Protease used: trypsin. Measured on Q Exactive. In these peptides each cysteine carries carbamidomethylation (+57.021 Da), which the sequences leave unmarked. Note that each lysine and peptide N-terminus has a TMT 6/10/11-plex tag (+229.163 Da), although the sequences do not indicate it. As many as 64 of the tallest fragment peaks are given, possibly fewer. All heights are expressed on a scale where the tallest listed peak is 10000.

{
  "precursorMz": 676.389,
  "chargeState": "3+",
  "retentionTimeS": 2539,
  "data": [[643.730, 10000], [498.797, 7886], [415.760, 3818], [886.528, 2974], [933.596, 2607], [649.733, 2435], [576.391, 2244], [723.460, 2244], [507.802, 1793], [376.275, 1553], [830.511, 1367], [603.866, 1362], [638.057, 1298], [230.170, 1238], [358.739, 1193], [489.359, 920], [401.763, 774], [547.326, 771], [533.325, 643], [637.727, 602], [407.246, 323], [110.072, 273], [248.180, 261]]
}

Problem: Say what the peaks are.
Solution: intact tag = 230.17, b_2++ = 358.74, y_1 = 376.28, b_3-NH3++ = 407.25, b_3++ = 415.76, y_2 = 489.36, b_5-H3PO4++ = 498.80, b_6-H3PO4++ = 547.33, y_3 = 576.39, b_7-H3PO4++ = 603.87, prec-H3PO4+++ = 643.73, y_4 = 723.46, b_3 = 830.51, y_6 = 933.60

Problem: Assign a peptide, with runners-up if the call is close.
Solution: KENPS[Phospho]PLFSIK
Certainty: confident, 99%

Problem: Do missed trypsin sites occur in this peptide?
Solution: missed=1; after K1.

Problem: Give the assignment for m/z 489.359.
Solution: Ion y_2 is the peak at m/z 489.359: the last 2 residues (IK), charge 1+.

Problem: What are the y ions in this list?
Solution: y1, y2, y3, y4 and y6.

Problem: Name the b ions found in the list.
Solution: b2 and b3.